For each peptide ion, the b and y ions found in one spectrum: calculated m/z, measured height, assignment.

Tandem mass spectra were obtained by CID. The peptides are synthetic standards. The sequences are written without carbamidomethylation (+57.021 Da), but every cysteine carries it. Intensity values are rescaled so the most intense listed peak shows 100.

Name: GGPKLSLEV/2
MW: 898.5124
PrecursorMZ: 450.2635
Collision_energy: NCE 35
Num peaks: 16
212.103 1 b3
227.145 1 b5++
247.129 7 y2
327.203 3 b7++
340.198 3 b4
360.213 2 y3
391.724 55 b8++
393.242 11 y7++
447.245 1 y4
453.282 1 b5
540.314 5 b6
560.329 1 y5
653.398 28 b7
688.424 4 y6
782.441 100 b8
785.477 1 y7

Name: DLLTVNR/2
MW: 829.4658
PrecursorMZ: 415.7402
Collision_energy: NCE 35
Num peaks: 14
175.119 1 y1
229.118 61 b2
245.143 1 y4++
289.162 11 y2
301.685 11 y5++
342.202 46 b3
358.227 1 y6++
388.230 38 y3
443.250 21 b4
489.278 100 y4
542.318 3 b5
602.362 99 y5
656.361 1 b6
715.446 1 y6

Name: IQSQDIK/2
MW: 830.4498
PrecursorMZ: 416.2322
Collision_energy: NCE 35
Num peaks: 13
147.113 5 y1
242.150 34 b2
252.145 1 y4++
260.197 37 y2
329.182 3 b3
359.690 6 y6++
375.224 3 y3
457.241 1 b4
503.282 3 y4
572.267 33 b5
590.314 100 y5
685.352 3 b6
718.373 9 y6

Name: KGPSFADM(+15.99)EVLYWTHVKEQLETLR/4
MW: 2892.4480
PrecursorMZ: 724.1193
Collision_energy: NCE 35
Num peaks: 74
195.129 1 y3++
259.142 1 b5++
283.176 1 b3
288.203 3 y2
316.192 1 y5++
352.174 1 b7++
370.208 2 b4
380.222 2 y6++
389.251 4 y3
418.238 2 y10+++
425.692 3 b8++
444.743 3 y7++
451.921 3 y11+++
490.213 10 b9++
508.790 9 y8++
513.947 8 y12+++
517.277 9 b5
518.293 10 y4
539.747 8 b10++
558.325 8 y9++
588.314 7 b6
593.612 4 b15+++
596.289 8 b11++
605.997 19 y14+++
626.635 12 b16+++
626.854 12 y10++
631.377 9 y5
639.019 8 y15+++
669.333 4 b17+++
677.378 35 y11++
677.821 35 b12++
682.034 8 y16+++
703.341 29 b7
731.045 2 y17+++
755.033 4 b19+++
759.436 6 y6
769.388 4 y18+++
770.418 48 y12++
770.861 48 b13++
792.728 5 b20+++
821.385 8 b14++
835.742 4 b21+++
842.090 7 y20+++
850.376 9 b8
851.949 87 y13++
869.425 2 b22+++
871.100 13 y21+++
888.479 9 y7
889.914 7 b15++
903.451 5 y22+++
908.491 100 y14++
922.458 26 y23+++
939.448 6 b16++
958.025 9 y15++
979.419 19 b9
1003.496 4 b17++
1016.573 7 y8
1022.547 11 y16++
1078.487 12 b10
1115.642 4 y9
1132.046 1 b19++
1153.578 2 y18++
1188.588 1 b20++
1191.571 7 b11
1252.701 1 y10
1262.631 1 y20++
1303.633 1 b22++
1353.749 1 y11
1354.635 2 b12
1354.673 2 y22++
1539.828 1 y12
1540.714 1 b13
1641.762 1 b14
1778.821 1 b15

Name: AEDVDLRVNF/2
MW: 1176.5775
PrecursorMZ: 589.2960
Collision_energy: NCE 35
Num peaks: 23
166.086 1 y1
201.087 15 b2
280.129 19 y2
316.114 33 b3
379.198 15 y3
382.208 1 y6++
400.201 1 b7++
415.182 22 b4
449.735 1 b8++
489.256 7 y8++
506.757 98 b9++
530.209 23 b5
535.299 44 y4
553.777 4 y9++
643.293 22 b6
648.383 36 y5
763.410 100 y6
799.394 39 b7
862.478 25 y7
898.463 56 b8
977.505 65 y8
1012.506 25 b9
1106.548 1 y9

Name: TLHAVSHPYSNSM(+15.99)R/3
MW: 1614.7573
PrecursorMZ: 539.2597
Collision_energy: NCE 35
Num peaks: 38
175.119 1 y1
176.603 1 b3++
205.097 1 y3++
212.121 1 b4++
215.139 4 b2
262.118 1 y4++
305.171 1 b6++
322.154 1 y2
352.198 12 b3
373.701 6 b7++
387.166 1 y6++
409.186 1 y3
422.227 2 b8++
423.235 5 b4
435.692 100 y7++
503.759 9 b9++
504.222 9 y8++
522.303 7 b5
523.229 3 y4
547.275 1 b10++
547.738 4 y9++
597.272 16 y10++
604.296 1 b11++
609.336 2 b6
610.261 12 y5
632.791 35 y11++
647.812 1 b12++
701.320 68 y12++
721.330 1 b13++
746.394 17 b7
757.862 1 y13++
773.325 4 y6
843.447 1 b8
870.377 12 y7
1006.510 1 b9
1007.436 1 y8
1094.468 1 y9
1193.537 1 y10

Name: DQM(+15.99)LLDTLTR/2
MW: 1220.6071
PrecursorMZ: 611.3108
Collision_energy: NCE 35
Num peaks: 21
175.119 3 y1
244.093 26 b2
276.167 25 y2
303.166 1 y5++
389.251 18 y3
391.128 42 b3
416.250 1 y7++
489.768 16 y8++
490.298 62 y4
504.212 52 b4
553.797 17 y9++
605.325 78 y5
617.296 20 b5
718.409 100 y6
732.323 21 b6
831.493 68 y7
833.371 12 b7
946.455 14 b8
978.529 66 y8
1047.503 12 b9
1106.587 1 y9

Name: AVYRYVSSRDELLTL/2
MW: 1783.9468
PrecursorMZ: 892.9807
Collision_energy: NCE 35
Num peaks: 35
334.176 1 b3
346.234 1 y3
420.224 1 b7++
430.248 1 y7++
459.318 1 y4
490.277 8 b4
517.280 1 y9++
541.791 13 b9++
588.360 1 y5
599.304 100 b10++
648.346 2 y11++
653.341 4 b5
663.826 24 b11++
703.387 1 y6
720.367 11 b12++
726.396 3 y12++
752.409 14 b6
776.910 22 b13++
807.928 4 y13++
827.433 20 b14++
839.441 7 b7
857.462 4 y14++
859.488 4 y7
926.473 4 b8
946.520 4 y8
1033.552 11 y9
1082.574 1 b9
1132.621 8 y10
1197.601 2 b10
1295.684 17 y11
1326.644 1 b11
1439.728 1 b12
1451.785 1 y12
1552.812 1 b13
1653.859 1 b14

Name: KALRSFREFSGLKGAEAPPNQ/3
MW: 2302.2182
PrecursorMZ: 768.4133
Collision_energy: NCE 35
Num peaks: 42
235.166 1 b4++
261.119 1 y2
313.223 1 b3
352.216 1 b6++
358.172 6 y3
430.267 1 b7++
455.225 32 y4
456.233 7 y9++
469.325 2 b4
512.775 1 y10++
526.262 3 y5
541.285 1 y11++
556.357 1 b5
568.322 1 b9++
584.801 1 y12++
640.349 10 b11++
655.305 2 y6
658.336 3 y13++
703.425 4 b6
722.857 2 y14++
726.342 9 y7
760.938 4 b13++
789.449 1 b14++
859.526 2 b7
874.442 3 y16++
889.489 21 b16++
911.458 18 y9
917.958 3 y17++
925.008 100 b17++
973.534 17 b18++
988.569 1 b8
996.008 5 y18++
1022.060 13 b19++
1024.542 2 y10
1079.082 22 b20++
1081.564 1 y11
1088.069 6 y20++
1135.637 1 b9
1168.596 1 y12
1222.669 1 b10
1279.691 1 b11
1315.664 1 y13

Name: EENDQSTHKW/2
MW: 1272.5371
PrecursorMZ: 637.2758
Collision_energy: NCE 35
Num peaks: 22
205.097 8 y1
259.092 9 b2
333.192 37 y2
393.698 10 y6++
451.212 8 y7++
470.251 66 y3
471.183 15 b8++
488.162 14 b4
508.233 100 y8++
535.231 51 b9++
571.299 16 y4
572.755 40 y9++
616.221 13 b5
658.331 27 y5
703.253 2 b6
786.389 50 y6
804.301 7 b7
901.416 16 y7
941.360 33 b8
1015.459 24 y8
1069.454 21 b9
1144.502 7 y9

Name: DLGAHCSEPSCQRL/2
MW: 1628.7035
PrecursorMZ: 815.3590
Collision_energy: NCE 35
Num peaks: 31
229.118 1 b2
286.140 3 b3
288.203 1 y2
357.177 2 b4
371.153 1 b7++
416.262 2 y3
445.213 1 y7++
484.201 1 b9++
494.236 16 b5
576.292 4 y4
637.274 49 y10++
654.266 18 b6
663.324 4 y5
671.761 1 b12++
672.793 12 y11++
701.304 36 y12++
741.298 9 b7
749.812 17 b13++
757.846 98 y13++
760.377 100 y6
870.341 43 b8
889.420 13 y7
967.394 2 b9
976.452 37 y8
1054.426 2 b10
1136.482 50 y9
1214.457 1 b11
1273.541 11 y10
1342.515 2 b12
1344.578 1 y11
1401.600 1 y12

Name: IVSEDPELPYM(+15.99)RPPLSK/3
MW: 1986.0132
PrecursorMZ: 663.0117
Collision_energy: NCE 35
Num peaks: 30
213.160 4 b2
234.145 1 y2
300.192 1 b3
347.229 1 y3
349.221 1 y6++
422.739 1 y7++
429.234 1 b4
444.282 1 y4
504.271 1 y8++
541.334 1 y5
544.261 4 b5
552.797 3 y9++
609.339 3 y10++
673.860 1 y11++
697.436 1 y6
722.387 18 y12++
770.357 1 b7
772.377 1 b13++
779.900 12 y13++
844.422 6 y14++
844.471 6 y7
877.445 1 b15++
883.441 1 b8
887.938 100 y15++
920.961 1 b16++
937.472 8 y16++
1007.534 1 y8
1104.587 1 y9
1143.557 1 b10
1217.671 1 y10

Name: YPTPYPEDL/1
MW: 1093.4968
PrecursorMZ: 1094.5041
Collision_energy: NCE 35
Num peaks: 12
362.171 4 b3
376.171 1 y3
459.224 5 b4
473.224 100 y4
622.287 37 b5
636.288 15 y5
719.340 1 b6
733.340 94 y6
834.388 26 y7
848.383 14 b7
931.441 10 y8
963.409 67 b8

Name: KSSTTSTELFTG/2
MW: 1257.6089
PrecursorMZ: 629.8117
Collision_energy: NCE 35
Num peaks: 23
177.087 2 y2
216.134 1 b2
303.166 1 b3
324.155 18 y3
347.174 1 b7++
404.214 2 b4
437.239 5 y4
468.238 1 b9++
505.262 20 b5
541.772 30 b10++
566.282 7 y5
592.294 88 b6
592.296 88 b11++
667.330 4 y6
693.341 8 b7
754.362 12 y7
822.384 17 b8
855.409 3 y8
935.468 47 b9
956.457 1 y9
1043.489 1 y10
1082.536 100 b10
1130.521 1 y11